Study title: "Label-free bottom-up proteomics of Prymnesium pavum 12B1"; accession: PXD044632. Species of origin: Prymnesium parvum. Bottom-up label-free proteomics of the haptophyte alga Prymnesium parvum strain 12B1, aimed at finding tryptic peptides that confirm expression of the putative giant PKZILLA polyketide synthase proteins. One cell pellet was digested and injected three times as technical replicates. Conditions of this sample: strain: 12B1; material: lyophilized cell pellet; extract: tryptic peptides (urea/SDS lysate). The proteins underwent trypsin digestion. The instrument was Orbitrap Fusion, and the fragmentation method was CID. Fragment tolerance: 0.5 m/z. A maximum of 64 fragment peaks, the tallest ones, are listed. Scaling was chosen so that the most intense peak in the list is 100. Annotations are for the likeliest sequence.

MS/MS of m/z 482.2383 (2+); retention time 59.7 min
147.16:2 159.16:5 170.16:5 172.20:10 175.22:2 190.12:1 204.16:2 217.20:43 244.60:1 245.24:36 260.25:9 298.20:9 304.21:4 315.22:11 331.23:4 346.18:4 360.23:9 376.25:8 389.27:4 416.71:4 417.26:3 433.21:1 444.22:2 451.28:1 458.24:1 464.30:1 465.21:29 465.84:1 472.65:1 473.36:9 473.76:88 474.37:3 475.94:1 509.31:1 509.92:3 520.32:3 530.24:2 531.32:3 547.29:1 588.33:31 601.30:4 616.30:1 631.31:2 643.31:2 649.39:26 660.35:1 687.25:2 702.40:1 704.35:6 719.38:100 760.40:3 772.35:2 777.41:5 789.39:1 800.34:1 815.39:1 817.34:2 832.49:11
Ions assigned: {"y1 +R": 175.22, "y2 +E": 304.21, "y3 +L": 417.26, "y4 +N": 531.32, "y5 +G": 588.33, "y6 +M": 719.38, "y6^2+": 360.23, "y7 +L": 832.49, "y7^2+": 416.71, "b2 +ML": 245.24, "b3 +M": 376.25, "b6-NH3": 643.31, "a2": 217.20, "precursor-H2O^2+": 473.36}
Likeliest peptide: MLMGNLER
Estimated probability: 0.99
Modifications: none | Molecular formula: C39H70N12O12S2 | Calculated monoisotopic mass: 962.4678 Da | Explained intensity: 50% | Bond coverage: 7 of 7 | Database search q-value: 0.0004 | From protein: GST N-terminal domain-containing protein (AB1Y20_001968, A0AB34J7R3) | Species: Prymnesium parvum | Measured neutral mass: 962.462 Da | Residues the ladder does not order: none